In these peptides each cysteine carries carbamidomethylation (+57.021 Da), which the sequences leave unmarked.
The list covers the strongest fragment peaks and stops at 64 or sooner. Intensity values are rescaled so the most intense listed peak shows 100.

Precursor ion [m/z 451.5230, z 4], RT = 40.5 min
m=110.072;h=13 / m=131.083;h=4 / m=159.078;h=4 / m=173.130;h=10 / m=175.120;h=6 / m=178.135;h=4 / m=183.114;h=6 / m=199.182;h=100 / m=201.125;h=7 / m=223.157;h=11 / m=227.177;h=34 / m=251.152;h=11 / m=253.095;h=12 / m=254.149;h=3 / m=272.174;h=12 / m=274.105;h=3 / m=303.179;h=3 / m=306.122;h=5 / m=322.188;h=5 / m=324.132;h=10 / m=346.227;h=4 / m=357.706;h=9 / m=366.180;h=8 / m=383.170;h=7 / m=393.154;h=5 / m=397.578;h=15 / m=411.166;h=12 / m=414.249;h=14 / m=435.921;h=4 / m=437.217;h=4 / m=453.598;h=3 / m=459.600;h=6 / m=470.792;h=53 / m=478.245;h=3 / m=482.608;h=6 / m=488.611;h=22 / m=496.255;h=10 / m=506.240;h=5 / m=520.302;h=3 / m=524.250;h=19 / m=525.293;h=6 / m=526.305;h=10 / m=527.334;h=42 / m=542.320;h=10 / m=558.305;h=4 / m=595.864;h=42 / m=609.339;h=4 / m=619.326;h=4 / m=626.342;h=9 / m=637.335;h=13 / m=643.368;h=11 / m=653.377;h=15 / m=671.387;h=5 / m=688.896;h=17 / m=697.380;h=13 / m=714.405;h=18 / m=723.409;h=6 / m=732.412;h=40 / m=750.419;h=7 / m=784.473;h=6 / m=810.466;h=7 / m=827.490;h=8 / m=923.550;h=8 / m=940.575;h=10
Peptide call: ILLSADHIIIATGGRPR
Confidence: 0.99
Modifications: none
Molecular formula: C80H139N25O22
Error: +5.7 ppm
Precursor neutral mass: 1802.063 Da
Annotated peaks:
- Imm-H, 110.072
- int. SA-CO, 131.083
- int. SA, 159.078
- int. LS-CO, 173.130
- y1, 175.120
- int. LS-H2O, 183.114
- a2, 199.182
- int. LS, 201.125
- int. HI-CO, 223.157
- b2, 227.177
- int. HI, 251.152
- int. DH, 253.095
- y2, 272.174
- int. SAD, 274.105
- y6++, 322.188
- int. ADH, 324.132
- y7++, 357.706
- int. DHI, 366.180
- y11+++, 397.578
- int. SADH, 411.166
- y8++, 414.249
- y12+++, 435.921
- int. ADHI, 437.217
- y13+++, 459.600
- y9++, 470.792
- y14+++, 488.611
- y5-NH3, 525.293
- y15+++, 526.305
- y10++, 527.334
- y5, 542.320
- y11++, 595.864
- y6-NH3, 626.342
- y6, 643.368
- y12++, 653.377
- y13++, 688.896
- y7-NH3, 697.380
- y7, 714.405
- y14-H2O++, 723.409
- y14++, 732.412
- b7, 750.419
- y8-NH3, 810.466
- y8, 827.490
- y9-NH3, 923.550
- y9, 940.575

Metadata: Sample origin: Homo sapiens. MS2 fragmentation method: HCD.